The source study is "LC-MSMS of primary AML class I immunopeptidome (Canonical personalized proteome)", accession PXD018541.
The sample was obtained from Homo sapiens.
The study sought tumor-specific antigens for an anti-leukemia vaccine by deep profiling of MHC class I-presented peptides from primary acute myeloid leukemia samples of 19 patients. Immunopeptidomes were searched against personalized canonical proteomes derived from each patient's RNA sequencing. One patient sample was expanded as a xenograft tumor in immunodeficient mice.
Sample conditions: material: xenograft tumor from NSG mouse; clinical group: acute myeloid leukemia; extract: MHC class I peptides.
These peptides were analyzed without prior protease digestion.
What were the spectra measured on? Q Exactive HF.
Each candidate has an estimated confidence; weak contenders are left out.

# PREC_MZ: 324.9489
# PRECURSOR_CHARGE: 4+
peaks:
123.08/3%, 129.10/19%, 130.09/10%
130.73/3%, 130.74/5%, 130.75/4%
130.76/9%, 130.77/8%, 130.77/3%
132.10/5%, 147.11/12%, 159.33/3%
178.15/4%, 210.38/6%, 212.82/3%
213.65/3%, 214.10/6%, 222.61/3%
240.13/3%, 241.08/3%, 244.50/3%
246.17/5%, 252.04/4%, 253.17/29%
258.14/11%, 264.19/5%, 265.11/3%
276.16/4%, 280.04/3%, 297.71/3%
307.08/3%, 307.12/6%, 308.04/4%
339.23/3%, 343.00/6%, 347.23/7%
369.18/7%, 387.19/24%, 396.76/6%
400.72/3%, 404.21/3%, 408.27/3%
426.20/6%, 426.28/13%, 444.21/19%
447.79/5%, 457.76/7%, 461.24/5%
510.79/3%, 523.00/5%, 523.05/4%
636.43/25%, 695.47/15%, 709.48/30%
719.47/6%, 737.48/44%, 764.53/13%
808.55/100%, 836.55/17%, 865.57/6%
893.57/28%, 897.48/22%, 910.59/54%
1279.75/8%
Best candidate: IRIPRTVGQEK [0.99]
PTMs: none; Chemical formula: C56H101N19O16; Calculated mass: 1295.7674 Da; Precursor mass error: -0.7 ppm; Intensity explained: 62%; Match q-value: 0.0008; From protein: Glutamine synthetase (GLUL, P15104); Organism: Homo sapiens; Order taken from the database: I1-I3, P4-R5
Ions assigned: 129.10 y1-H2O; 130.09 y1-NH3; 147.11 y1; 212.82 b5+++; 222.61 y4-NH3++; 253.17 b2-NH3; 258.14 y2-H2O; 276.16 y2; 387.19 y3-NH3; 400.72 y7-NH3++; 404.21 y3; 444.21 y4-NH3; 457.76 y8++; 461.24 y4; 636.43 b5; 709.48 a6; 719.47 b6-H2O; 737.48 b6; 808.55 a7; 836.55 b7; 865.57 a8; 893.57 b8; 897.48 y8-NH3